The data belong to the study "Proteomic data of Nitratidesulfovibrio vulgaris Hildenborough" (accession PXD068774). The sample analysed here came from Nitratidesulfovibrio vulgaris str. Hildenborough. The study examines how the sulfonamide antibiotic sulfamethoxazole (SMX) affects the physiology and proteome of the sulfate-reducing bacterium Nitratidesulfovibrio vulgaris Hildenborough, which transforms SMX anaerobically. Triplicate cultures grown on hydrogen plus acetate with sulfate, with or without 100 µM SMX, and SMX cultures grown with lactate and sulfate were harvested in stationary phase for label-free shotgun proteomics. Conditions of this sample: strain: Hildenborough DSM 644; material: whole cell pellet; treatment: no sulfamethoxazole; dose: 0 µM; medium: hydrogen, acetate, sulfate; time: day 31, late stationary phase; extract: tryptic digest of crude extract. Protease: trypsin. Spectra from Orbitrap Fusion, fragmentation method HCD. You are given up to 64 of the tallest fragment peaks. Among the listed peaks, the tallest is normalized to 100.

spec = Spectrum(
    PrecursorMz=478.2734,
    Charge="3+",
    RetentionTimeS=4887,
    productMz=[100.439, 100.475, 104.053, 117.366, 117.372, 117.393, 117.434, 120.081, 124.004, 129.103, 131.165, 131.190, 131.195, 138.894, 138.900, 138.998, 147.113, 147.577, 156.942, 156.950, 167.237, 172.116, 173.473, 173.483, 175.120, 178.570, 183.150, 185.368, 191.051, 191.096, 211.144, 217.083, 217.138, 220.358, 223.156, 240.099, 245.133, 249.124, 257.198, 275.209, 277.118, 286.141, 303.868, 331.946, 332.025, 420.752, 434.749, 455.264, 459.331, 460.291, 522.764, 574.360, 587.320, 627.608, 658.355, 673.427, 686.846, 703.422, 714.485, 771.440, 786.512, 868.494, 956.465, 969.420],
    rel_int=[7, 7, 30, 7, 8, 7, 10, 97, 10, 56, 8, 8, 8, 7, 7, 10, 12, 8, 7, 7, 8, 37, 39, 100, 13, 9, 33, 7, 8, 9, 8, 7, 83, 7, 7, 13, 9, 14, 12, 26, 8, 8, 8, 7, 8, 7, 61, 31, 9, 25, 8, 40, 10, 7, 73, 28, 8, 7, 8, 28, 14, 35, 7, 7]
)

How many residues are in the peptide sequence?
A total of 12 residues.

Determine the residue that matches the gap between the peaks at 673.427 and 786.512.
The peaks are 113.085 apart, matching leucine or isoleucine (L/I) with residue mass 113.084.

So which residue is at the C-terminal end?
Lysine (K).

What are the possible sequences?
FEQELLVDALKK
Reliability: almost certain

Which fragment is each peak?
imm(F)	120.081
y1-H2O	129.103
y1	147.113
a2	249.124
y2-H2O	257.198
y2	275.209
b2	277.118
VDA internal	286.141
y4	459.331
y5	574.360
y6	673.427
y7	786.512

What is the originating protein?
Nif-specific regulatory protein (nifA-1, Q72AP3), residues 476 to 487.

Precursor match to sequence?
The calculated value is m/z 478.2731, and the resulting error is +0.7 ppm.

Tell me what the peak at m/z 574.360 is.
At m/z 574.360 the ion is y5, which denotes the last 5 residues (DALKK), charge 1+.